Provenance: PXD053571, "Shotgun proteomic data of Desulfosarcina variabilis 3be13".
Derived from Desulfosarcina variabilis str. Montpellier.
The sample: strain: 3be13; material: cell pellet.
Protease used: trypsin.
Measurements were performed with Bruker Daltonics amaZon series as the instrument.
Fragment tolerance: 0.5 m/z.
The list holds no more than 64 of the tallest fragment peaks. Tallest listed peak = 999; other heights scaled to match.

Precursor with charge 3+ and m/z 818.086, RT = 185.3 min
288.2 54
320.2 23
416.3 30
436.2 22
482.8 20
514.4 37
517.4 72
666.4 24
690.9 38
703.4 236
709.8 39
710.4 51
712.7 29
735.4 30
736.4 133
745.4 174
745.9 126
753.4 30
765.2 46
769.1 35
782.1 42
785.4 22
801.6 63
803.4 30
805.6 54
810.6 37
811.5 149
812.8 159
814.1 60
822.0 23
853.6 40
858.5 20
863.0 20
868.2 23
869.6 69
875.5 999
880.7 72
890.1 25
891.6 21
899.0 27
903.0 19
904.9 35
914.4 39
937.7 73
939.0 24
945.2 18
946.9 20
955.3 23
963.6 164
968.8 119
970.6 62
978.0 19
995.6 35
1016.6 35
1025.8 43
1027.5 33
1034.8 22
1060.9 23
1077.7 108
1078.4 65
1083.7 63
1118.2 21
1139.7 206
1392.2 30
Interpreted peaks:
mz,ion
288.2,y2
517.4,y4
703.4,y5
963.6,y7
1034.8,y8
1027.5,y17^2+
514.4,b4
666.4,b11^2+
745.4,b13^2+
875.5,b15^2+
968.8,b16^2+
1139.7,b19^2+
736.4,b13-18^2+
Top hit: LWVDYRPLGAC[Carbamidomethyl]SAFIWNDIR - secure
PTMs: carbamidomethylation on C11; Formula: C114H166N30O29S; Theoretical neutral mass: 2451.2158 Da; Backbone bonds with an ion: 9 of 19; Specificity: one end was not made by the enzyme; Order taken from the database: L1-V3, Y5-C11, F14-I15, N17-D18